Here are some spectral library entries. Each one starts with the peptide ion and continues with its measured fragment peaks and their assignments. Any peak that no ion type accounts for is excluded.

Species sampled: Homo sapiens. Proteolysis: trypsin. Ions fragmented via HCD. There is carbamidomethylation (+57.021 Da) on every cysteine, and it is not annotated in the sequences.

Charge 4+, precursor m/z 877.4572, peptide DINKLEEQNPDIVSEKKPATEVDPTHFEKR
175.1201 266 y1
201.1247 410 a2
213.0887 151 int. PD
229.1196 169 b2
243.1469 239 int. NK
303.2156 276 y2
343.1624 127 b3
358.6984 223 y5++
457.7490 999 y7++
471.2610 163 b4
566.3326 97 b5-H2O
579.3272 120 y4
584.3445 281 b5
613.2846 107 int. PATEVD
700.0374 122 y18+++
713.3856 199 b6
763.8862 282 y13++
764.3898 365 y13++ isotope
808.4250 150 y21+++
820.4299 119 y28++++
820.6766 165 y28++++ isotope
820.9245 232 y28++++ 2nd isotope
827.9374 204 y14++
842.4228 141 b7
873.2077 173 precursor-NH3++++
883.4561 101 y15-NH3++
914.4922 621 y7
970.5051 172 b8
975.1509 166 y25+++
991.5168 112 y17-NH3++
1000.0284 264 y17++
1012.8489 164 y26+++
1013.1860 339 y26+++ isotope
1029.5247 197 y8
1049.5579 276 y18++
1084.5327 199 b9
1212.1206 136 y21++
1296.5989 151 b11
1297.1740 175 b23++
1526.7625 201 y13
Probability correct: 0.99

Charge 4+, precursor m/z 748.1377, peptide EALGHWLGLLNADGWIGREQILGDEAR
101.0718 106 immonium Q
102.0555 162 a1
110.0719 236 immonium H
143.1172 132 int. LG-CO
158.0927 194 y1-NH3
159.0916 434 immonium W
171.1135 91 int. LG
173.0926 153 a2
175.1193 470 y1
186.0872 150 int. NA
199.1812 137 int. LL-CO
201.0867 98 b2
227.1749 100 int. LL
228.1339 260 int. LN
246.1561 548 y2
299.1712 84 int. LNA
375.1981 469 y3
490.2388 208 b5-H2O
508.2530 145 b5
547.2470 429 y5
622.3236 395 y11++
660.3320 300 y6
666.3378 118 a6
676.3174 145 b6-H2O
678.8649 475 y12++
694.3286 137 b6
771.9040 145 y13++
772.4052 176 y13++ isotope
789.4078 173 b7-H2O
800.4164 999 y14++
807.4147 148 b7
846.4257 315 b8-H2O
857.9289 487 y15++
864.4390 342 b8
893.4481 286 y16++
941.9622 115 y17-NH3++
942.4564 213 y17-NH3++ isotope
949.5201 101 a9
950.4706 364 y17++
959.5132 240 b9-H2O
977.5202 382 b9
1030.5170 126 y9
1090.5995 102 b10
1226.6205 140 y11-NH3
Probability correct: 0.99

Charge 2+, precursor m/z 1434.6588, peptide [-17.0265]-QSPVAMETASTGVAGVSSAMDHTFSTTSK
234.1453 63 y2
335.1934 96 y3
367.1978 95 a4
395.1925 410 b4
436.2442 62 y4
466.2303 999 b5
523.2739 189 y5
597.2714 560 b6
670.3422 67 y6
726.3152 344 b7
771.3911 225 y7
809.3530 274 b8-H2O
827.3650 188 b8
880.3884 769 b9-H2O
898.3981 83 b9
908.4517 281 y8
985.4320 68 b10
985.9620 64 y20++
1072.0089 176 y22++
1125.4796 295 b12-H2O
1225.5596 100 y11
1237.5593 197 y25++
1242.5709 82 b13
1312.5841 163 y12
1313.6056 71 b14
1335.6306 61 y27++
1399.6250 330 y13
1425.6580 487 precursor-H2O++
1469.7068 72 b16
1498.6847 100 y14
1555.7057 491 y15
1626.7462 563 y16
1725.8092 70 y17
1782.8369 388 y18
1883.8923 100 y19
1970.9235 337 y20
2041.9569 67 y21
2142.9766 98 y22
Probability correct: 0.99

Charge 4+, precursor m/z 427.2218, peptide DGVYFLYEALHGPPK
110.0721 109 immonium H
120.0816 334 immonium F
127.0873 51 int. GP-CO
129.1029 104 y1-H2O
130.0870 40 y1-NH3
136.0763 999 immonium Y
147.1134 57 y1
155.0821 72 int. GP
173.0564 41 b2
195.0883 33 int. HG
226.1555 68 y2-H2O
244.1308 106 a3
244.1672 133 y2
265.1193 276 int. YE-CO
268.1534 58 y5++
272.1251 343 b3
275.1038 97 int. YE-H2O
283.1452 132 int. YF-CO
293.1143 166 int. YE
311.1402 48 int. YF
322.1886 27 int. ALH
323.2094 53 y3-H2O
341.2198 264 y3
360.2150 41 y7++
364.1521 74 int. YEA
379.2099 30 int. ALHG
380.2329 28 y4-H2O
398.2415 382 y4
405.2262 53 int. LHGP
415.7315 79 y8-H2O++
435.1879 68 b4
506.2704 40 y9++
535.3016 159 y5
554.2641 67 a5
582.2571 31 b5
648.3858 61 y6
719.4226 223 y7
830.4552 38 y8-H2O
848.4653 97 y8
Probability correct: 0.99